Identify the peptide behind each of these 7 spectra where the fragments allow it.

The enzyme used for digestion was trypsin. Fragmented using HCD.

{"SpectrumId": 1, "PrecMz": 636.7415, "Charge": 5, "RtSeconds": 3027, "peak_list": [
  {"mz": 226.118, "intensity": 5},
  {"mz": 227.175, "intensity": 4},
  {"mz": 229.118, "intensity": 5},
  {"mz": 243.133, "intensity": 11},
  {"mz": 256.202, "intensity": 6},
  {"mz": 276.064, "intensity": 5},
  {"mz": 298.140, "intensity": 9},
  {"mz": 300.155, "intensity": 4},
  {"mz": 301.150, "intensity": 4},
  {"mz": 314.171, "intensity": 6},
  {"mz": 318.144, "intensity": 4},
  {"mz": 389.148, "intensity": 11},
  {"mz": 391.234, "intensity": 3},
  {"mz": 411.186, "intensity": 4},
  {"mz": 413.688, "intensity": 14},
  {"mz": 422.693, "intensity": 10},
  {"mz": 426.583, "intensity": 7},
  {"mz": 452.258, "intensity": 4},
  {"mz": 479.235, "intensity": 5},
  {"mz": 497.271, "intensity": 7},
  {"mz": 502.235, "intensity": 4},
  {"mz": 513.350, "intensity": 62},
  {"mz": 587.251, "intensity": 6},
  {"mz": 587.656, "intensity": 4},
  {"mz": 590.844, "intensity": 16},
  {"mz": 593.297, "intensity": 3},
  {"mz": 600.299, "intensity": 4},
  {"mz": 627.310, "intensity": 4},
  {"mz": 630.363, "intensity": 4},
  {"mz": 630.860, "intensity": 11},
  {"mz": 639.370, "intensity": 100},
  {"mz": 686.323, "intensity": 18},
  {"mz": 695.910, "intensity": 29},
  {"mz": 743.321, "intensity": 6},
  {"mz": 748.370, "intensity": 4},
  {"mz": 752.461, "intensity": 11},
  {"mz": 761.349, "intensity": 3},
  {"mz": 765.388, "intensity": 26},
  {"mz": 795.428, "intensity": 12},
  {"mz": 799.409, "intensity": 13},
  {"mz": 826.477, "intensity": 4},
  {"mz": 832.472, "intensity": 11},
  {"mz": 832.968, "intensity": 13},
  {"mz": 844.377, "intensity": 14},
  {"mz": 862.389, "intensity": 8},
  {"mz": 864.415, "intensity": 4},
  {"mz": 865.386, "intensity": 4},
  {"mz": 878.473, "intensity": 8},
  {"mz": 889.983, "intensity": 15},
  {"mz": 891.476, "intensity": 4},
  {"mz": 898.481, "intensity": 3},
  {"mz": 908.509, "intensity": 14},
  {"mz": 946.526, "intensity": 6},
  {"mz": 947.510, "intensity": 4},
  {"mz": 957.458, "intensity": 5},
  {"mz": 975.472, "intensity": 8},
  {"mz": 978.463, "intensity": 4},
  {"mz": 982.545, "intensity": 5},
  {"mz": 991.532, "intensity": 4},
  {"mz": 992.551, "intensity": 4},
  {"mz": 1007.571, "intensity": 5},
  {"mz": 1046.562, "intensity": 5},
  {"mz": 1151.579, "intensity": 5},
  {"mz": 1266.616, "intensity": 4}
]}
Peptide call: [Carbamidomethyl]-KDGSASGTTLLEALDC[Carbamidomethyl]ILPPTRPTDKPLR - uncertain
Annotation: 639.370 [y11^2+] | 513.350 [y4] | 695.910 [y12^2+] | 590.844 [y10^2+] | 889.983 [y15^2+] | 844.377 [b9-18] | 832.968 [y14^2+ iso1] | 752.461 [y13^2+] | 832.472 [y14^2+] | 630.860 [y11-17^2+] | 389.148 [internal LDC[Carbamidomethyl]] | 243.133 [internal LE] | 422.693 [b9-18^2+] | 862.389 [b9] | 975.472 [b10] | 426.583 [y11^3+] | 946.526 [y16^2+] | 314.171 [internal LEA] | 957.458 [b10-18] | 479.235 [b10-18^2+] | 276.064 [internal DC[Carbamidomethyl]] | 229.118 [internal LD] | 1046.562 [y18^2+] | 600.299 [b12-18^2+] | 826.477 [y7] | 227.175 [internal LL] | 630.363 [y11-18^2+] | 502.235 [internal LDC[Carbamidomethyl]I] | 301.150 [b2] | 300.155 [internal ALD] | 452.258 [internal PPTR] | 761.349 [b8]

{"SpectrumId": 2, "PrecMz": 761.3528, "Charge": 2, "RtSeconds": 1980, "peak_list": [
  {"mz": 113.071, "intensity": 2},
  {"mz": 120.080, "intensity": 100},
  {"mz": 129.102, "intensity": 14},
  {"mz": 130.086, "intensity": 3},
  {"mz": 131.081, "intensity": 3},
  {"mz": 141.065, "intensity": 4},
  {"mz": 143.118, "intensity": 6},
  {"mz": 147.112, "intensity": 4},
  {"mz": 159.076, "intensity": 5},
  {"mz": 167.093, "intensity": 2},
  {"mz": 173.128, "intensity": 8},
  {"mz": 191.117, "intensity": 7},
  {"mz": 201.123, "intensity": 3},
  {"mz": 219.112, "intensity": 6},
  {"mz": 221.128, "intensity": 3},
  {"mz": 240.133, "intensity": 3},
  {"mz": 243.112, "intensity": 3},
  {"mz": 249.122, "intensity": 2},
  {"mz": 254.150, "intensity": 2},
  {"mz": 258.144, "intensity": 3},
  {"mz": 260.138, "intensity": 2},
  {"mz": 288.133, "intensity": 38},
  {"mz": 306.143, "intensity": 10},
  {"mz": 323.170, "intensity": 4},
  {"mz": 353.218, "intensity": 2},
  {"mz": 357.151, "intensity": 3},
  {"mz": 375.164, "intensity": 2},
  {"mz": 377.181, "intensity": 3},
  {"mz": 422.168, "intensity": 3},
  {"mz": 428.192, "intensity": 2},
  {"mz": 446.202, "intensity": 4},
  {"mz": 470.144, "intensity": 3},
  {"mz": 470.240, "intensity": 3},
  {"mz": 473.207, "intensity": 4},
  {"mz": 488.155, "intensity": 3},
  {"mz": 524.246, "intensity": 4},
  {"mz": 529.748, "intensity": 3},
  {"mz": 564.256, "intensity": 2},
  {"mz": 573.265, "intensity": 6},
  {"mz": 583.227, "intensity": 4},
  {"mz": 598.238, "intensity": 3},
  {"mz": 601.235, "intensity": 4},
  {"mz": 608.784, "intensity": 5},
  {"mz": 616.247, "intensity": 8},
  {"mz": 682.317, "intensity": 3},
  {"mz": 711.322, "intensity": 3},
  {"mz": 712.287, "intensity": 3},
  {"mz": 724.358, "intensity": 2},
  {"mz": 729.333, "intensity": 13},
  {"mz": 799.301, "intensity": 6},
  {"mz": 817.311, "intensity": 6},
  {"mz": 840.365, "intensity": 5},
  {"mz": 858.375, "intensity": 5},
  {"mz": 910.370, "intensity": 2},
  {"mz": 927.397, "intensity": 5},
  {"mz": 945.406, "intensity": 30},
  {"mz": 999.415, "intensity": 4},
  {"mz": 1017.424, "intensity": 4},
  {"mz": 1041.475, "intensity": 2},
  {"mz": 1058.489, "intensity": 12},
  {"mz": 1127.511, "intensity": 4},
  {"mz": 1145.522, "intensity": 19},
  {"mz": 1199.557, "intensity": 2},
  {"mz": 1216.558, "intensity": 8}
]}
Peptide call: GTFASLSELH[Carbamidomethyl]C[Carbamidomethyl]DK - favoured
Annotation: 120.080 [imm. F] | 288.133 [b3-18] | 945.406 [y7] | 1145.522 [y9] | 129.102 [y1-18] | 729.333 [y5] | 1058.489 [y8] | 306.143 [b3] | 616.247 [y4] | 1216.558 [y10] | 173.128 [internal SL-28] | 191.117 [internal FA-28] | 219.112 [internal FA] | 573.265 [y9^2+] | 927.397 [y7-18] | 858.375 [y6] | 159.076 [b2] | 840.365 [y6-18] | 608.784 [y10^2+] | 1127.511 [y9-18] | 583.227 [internal LH[Carbamidomethyl]C[Carbamidomethyl]D] | 147.112 [y1] | 446.202 [b5-18] | 524.246 [internal SELH[Carbamidomethyl]] | 141.065 [b2-18] | 473.207 [y7^2+] | 711.322 [y5-18] | 221.128 [internal TF-28] | 131.081 [a2] | 130.086 [y1-17] | 201.123 [internal SL] | 598.238 [y4-18] | 377.181 [b4] | 422.168 [y3] | 470.144 [internal H[Carbamidomethyl]C[Carbamidomethyl]D] | 682.317 [y11^2+] | 529.748 [y8^2+] | 564.256 [y9-18^2+] | 249.122 [internal TF]

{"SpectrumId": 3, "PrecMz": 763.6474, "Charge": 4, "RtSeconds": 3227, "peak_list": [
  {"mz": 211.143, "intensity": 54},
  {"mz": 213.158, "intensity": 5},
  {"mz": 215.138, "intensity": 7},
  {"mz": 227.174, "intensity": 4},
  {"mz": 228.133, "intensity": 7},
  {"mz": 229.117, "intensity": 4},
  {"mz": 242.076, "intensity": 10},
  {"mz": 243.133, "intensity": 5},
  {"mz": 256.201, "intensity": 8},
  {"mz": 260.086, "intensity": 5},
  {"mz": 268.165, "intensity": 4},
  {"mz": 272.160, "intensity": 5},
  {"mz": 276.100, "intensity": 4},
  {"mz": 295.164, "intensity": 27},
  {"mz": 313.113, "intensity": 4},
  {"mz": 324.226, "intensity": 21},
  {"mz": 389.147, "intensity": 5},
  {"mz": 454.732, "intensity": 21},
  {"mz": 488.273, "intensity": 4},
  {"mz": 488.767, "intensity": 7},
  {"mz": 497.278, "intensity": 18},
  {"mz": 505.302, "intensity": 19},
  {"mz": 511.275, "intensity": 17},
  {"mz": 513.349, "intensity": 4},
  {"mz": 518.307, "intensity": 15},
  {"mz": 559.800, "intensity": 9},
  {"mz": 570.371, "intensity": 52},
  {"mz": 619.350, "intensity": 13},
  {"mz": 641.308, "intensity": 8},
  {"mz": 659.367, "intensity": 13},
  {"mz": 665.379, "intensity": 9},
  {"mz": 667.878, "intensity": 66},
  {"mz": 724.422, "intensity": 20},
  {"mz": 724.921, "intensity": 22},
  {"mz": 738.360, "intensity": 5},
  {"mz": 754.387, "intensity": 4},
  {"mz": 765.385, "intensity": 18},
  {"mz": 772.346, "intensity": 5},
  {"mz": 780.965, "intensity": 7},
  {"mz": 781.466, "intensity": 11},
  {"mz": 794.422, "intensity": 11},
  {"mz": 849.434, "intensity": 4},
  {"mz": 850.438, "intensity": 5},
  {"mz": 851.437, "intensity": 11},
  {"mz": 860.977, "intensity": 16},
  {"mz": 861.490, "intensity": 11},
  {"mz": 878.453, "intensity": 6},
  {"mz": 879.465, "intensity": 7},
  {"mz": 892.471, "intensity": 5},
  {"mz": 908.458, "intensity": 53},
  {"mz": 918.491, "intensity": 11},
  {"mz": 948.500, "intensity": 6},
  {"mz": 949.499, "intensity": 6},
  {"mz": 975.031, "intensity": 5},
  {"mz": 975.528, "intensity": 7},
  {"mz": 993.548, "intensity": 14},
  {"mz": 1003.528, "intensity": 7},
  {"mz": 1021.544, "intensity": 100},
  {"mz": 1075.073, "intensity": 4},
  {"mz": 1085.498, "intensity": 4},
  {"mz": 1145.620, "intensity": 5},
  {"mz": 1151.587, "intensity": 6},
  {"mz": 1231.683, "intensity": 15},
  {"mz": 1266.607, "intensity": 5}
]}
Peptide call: DGSASGTTLLEALDC[Carbamidomethyl]ILPPTRPTDK[Carbamidomethyl]PLR - outside chance / DGSASGTTLLEALDC[Carbamidomethyl]ILPPTRPTD[Carbamidomethyl]KPLR - outside chance
Annotation (best match): 667.878 [y11^2+] | 570.371 [y4] | 724.921 [y12^2+ iso1] | 324.226 [internal ILP] | 724.422 [y12^2+] | 860.977 [y14^2+] | 619.350 [y10^2+] | 659.367 [y11-17^2+] | 781.466 [y13^2+ iso1] | 918.491 [y15^2+] | 242.076 [b3-18] | 780.965 [y13^2+] | 975.528 [y16^2+ iso1] | 772.346 [b9-18] | 975.031 [y16^2+] | 389.147 [internal LDC[Carbamidomethyl]] | 260.086 [b3] | 1075.073 [y18^2+] | 1085.498 [b12-18] | 313.113 [b4-18]

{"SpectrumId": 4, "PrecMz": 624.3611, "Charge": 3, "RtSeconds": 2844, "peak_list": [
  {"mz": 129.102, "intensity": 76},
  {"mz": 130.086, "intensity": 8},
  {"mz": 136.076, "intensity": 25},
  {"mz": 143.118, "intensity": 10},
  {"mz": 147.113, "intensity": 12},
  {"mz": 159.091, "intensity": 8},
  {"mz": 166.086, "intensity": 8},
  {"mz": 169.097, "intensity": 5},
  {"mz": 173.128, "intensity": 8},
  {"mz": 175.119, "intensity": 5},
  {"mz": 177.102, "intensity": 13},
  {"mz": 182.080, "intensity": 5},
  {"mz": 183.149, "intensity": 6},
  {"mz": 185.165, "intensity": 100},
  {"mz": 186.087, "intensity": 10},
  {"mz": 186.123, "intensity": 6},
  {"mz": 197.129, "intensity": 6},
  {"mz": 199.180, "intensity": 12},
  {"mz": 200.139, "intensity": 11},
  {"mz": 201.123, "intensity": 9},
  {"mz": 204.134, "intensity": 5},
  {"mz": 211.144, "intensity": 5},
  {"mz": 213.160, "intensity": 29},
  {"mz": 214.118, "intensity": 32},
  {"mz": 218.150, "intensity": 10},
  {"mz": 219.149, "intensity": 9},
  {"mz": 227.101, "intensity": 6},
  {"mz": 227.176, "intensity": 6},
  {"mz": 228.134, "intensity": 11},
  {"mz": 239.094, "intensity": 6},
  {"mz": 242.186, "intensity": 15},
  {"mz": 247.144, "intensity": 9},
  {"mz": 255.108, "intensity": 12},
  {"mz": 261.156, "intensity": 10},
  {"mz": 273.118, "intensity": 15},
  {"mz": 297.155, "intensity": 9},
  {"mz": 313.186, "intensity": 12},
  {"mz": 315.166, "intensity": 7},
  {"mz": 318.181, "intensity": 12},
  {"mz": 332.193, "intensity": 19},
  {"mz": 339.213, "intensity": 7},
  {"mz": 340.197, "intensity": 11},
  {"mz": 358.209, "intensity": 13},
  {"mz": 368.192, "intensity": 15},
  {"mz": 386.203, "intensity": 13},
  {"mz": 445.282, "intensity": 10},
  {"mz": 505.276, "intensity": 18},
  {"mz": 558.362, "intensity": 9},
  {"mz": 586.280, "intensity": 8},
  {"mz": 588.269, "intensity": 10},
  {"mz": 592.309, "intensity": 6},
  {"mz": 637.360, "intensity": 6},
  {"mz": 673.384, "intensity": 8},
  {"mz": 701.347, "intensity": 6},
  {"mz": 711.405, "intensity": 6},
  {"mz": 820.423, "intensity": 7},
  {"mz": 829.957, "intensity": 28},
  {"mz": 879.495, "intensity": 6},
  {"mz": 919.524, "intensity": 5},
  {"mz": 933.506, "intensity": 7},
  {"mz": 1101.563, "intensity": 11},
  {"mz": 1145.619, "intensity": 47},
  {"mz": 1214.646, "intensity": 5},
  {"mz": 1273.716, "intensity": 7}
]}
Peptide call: LVGGASLKPEFVDIINAK - secure
Modifications: none | Monoisotopic mass: 1870.0564 Da | Mass error: +2.7 ppm
Annotation: 185.165 [a2] | 129.102 [y1-18] | 1145.619 [y10] | 214.118 [internal VGG] | 213.160 [b2] | 829.957 [y16^2+] | 332.193 [y3] | 242.186 [a3] | 273.118 [internal GGAS] | 147.113 [y1] | 200.139 [y2-18] | 218.150 [y2] | 186.087 [internal GGA] | 445.282 [y4] | 588.269 [internal PEFVD] | 201.123 [y2-17] | 558.362 [y5] | 673.384 [y6] | 130.086 [y1-17] | 315.166 [y3-17] | 1273.716 [y11] | 701.347 [internal PEFVDI] | 637.360 [y11^2+] | 879.495 [y17^2+] | 919.524 [y8]

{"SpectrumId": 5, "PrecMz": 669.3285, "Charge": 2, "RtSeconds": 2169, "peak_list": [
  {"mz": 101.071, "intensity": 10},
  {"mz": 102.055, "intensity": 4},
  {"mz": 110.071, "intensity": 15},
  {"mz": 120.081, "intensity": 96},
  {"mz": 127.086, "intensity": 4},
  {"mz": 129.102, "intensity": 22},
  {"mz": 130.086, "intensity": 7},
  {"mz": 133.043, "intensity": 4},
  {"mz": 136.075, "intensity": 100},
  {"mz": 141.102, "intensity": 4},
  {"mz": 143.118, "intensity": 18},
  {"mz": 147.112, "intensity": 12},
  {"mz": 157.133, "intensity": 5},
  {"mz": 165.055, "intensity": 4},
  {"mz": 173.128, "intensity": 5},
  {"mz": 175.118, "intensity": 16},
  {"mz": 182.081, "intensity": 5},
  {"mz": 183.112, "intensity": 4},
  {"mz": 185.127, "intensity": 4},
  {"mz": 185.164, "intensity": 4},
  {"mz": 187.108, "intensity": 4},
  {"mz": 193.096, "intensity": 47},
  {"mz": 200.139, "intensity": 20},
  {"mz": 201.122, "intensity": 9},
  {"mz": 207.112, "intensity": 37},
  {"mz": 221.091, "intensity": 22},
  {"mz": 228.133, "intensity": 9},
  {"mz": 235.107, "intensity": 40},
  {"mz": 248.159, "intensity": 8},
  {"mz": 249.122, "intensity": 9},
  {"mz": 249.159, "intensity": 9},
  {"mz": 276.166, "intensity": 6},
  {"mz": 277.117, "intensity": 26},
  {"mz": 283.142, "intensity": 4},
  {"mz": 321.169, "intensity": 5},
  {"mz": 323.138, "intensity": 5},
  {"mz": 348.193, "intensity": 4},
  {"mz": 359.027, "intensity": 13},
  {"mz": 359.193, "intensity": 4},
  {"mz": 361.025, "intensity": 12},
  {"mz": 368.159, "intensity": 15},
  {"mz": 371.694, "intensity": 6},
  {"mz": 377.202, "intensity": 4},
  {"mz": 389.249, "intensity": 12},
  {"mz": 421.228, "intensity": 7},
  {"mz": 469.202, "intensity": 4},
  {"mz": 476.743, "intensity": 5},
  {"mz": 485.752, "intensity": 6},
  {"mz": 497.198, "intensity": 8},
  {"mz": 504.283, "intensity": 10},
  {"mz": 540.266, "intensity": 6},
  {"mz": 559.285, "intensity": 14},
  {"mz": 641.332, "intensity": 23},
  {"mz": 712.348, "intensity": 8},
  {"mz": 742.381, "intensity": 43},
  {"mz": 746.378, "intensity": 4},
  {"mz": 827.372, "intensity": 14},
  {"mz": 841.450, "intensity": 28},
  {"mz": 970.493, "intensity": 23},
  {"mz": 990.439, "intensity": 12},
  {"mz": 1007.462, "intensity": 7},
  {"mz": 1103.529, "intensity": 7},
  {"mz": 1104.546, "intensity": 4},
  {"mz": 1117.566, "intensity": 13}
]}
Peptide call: GYFEVTHDITR - secure
Modifications: none | Monoisotopic mass: 1336.6412 Da | Mass error: +1.0 ppm
Annotation: 136.075 [imm. Y] | 120.081 [imm. F] | 193.096 [a2] | 742.381 [y6] | 841.450 [y7] | 277.117 [internal FE] | 970.493 [y8] | 641.332 [y5] | 221.091 [b2] | 175.118 [y1] | 110.071 [imm. H] | 368.159 [b3] | 559.285 [y9^2+] | 1117.566 [y9] | 389.249 [y3] | 201.122 [internal VT] | 249.122 [internal FE-28] | 497.198 [b4] | 421.228 [y7^2+] | 276.166 [y2] | 485.752 [y8^2+] | 371.694 [y6^2+] | 173.128 [internal VT-28] | 476.743 [y8-18^2+] | 321.169 [y5^2+] | 183.112 [internal VT-18] | 102.055 [imm. E]

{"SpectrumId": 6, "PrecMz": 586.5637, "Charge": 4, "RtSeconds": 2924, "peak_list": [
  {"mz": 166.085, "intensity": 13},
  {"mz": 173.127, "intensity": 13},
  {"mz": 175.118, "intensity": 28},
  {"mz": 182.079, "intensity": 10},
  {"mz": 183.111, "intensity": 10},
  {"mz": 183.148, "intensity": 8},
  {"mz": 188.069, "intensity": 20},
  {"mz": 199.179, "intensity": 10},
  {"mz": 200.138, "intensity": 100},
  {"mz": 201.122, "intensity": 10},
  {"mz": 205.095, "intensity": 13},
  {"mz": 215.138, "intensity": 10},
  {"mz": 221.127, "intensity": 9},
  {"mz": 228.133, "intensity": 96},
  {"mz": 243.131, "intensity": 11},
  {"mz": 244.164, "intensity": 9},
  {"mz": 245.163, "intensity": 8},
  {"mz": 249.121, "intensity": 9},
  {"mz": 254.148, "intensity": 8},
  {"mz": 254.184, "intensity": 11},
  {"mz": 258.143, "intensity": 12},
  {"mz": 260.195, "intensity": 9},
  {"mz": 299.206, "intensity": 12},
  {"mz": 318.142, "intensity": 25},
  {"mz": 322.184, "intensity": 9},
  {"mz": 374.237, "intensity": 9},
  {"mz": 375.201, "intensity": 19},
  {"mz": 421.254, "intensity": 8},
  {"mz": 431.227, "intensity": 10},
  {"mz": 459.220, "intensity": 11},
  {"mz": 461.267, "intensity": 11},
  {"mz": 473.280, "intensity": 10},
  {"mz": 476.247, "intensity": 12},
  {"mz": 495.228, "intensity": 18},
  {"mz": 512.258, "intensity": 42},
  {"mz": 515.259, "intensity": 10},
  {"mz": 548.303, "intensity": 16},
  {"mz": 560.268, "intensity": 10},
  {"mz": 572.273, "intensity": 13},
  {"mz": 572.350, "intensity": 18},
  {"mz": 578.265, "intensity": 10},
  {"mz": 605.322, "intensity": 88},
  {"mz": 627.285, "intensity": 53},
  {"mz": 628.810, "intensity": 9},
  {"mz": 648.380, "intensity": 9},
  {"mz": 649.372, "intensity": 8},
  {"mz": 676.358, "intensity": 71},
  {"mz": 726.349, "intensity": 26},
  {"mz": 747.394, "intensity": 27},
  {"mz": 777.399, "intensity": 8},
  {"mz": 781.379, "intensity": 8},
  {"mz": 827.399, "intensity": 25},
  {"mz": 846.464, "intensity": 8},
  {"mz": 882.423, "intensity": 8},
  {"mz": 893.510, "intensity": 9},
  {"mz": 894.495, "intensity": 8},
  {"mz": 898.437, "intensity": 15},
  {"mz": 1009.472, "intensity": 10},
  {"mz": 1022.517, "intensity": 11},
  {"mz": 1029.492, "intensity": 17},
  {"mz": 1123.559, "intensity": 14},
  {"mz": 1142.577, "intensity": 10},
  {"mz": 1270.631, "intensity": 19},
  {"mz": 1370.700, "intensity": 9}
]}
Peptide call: [Carbamidomethyl]-VAFTGSTEVGHLIQVAAGSSNLK - favoured
Annotation: 200.138 [a2] | 228.133 [b2] | 605.322 [y6] | 676.358 [y7] | 747.394 [y8] | 375.201 [b3] | 548.303 [y5] | 572.273 [b11^2+] | 476.247 [b4] | 461.267 [y4] | 515.259 [b5-18] | 628.810 [b12^2+] | 260.195 [y2] | 374.237 [y3] | 249.121 [internal FT] | 221.127 [internal FT-28] | 421.254 [internal GHLI] | 846.464 [y9]

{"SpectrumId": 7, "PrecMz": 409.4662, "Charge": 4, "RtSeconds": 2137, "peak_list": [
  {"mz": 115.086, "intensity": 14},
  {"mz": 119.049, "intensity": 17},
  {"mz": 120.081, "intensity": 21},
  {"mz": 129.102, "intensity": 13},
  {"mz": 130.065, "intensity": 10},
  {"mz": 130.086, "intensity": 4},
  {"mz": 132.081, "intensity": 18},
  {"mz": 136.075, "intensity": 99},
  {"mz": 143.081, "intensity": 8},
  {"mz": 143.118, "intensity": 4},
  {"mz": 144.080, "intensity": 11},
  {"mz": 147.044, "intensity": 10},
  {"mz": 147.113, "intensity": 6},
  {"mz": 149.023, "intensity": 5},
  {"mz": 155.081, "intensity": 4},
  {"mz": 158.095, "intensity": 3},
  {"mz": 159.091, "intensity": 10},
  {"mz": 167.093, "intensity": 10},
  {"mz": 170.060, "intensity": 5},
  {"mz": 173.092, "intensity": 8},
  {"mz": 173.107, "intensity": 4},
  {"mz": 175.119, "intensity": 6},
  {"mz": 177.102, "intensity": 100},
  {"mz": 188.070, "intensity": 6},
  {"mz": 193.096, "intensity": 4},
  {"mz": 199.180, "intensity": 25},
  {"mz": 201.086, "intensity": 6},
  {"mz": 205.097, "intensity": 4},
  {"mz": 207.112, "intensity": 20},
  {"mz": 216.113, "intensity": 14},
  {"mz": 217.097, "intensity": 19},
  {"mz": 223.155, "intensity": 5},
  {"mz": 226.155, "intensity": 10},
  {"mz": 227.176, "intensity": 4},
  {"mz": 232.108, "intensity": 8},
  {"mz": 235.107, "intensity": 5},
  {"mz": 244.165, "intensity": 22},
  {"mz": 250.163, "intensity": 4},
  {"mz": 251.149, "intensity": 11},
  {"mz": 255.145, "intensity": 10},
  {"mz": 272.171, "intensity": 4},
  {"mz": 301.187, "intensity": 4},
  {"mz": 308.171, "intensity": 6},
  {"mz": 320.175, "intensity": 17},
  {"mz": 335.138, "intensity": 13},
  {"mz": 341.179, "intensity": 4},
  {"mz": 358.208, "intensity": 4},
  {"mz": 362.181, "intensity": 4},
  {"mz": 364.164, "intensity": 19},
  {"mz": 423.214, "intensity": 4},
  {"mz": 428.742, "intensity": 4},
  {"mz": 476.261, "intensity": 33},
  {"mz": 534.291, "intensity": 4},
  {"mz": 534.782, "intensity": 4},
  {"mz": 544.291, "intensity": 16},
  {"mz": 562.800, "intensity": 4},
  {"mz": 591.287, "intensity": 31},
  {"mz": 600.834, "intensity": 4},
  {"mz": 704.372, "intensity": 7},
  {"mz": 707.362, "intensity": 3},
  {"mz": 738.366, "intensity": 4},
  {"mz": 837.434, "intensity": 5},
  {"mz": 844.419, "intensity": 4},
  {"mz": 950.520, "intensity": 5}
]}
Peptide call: YAAELHLVH[Carbamidomethyl]WNPK - favoured
Annotation: 136.075 [imm. Y] | 244.165 [y2] | 207.112 [a2] | 217.097 [b2-18] | 544.291 [y4] | 129.102 [y1-18] | 159.091 [imm. W] | 226.155 [y2-18] | 147.113 [y1] | 950.520 [y7] | 837.434 [y6] | 235.107 [b2] | 130.086 [y1-17] | 358.208 [y3] | 341.179 [y3-17] | 738.366 [y5] | 600.834 [y9^2+]